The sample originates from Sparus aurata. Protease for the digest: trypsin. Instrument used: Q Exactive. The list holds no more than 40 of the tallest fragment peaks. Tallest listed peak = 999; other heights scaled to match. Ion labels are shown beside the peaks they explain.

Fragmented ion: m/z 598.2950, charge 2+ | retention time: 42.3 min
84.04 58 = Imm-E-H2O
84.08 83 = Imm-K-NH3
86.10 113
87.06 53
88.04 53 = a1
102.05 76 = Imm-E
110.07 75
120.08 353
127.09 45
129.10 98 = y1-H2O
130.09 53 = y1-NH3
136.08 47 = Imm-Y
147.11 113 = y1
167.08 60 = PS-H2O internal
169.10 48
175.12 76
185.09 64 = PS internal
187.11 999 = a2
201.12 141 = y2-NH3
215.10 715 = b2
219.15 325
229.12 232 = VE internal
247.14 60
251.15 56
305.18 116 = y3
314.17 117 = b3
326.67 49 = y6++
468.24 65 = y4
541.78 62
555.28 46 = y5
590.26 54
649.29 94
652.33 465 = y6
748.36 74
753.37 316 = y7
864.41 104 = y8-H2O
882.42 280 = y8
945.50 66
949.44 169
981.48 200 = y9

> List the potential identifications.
{"DVVETPSYSAK": "99%"}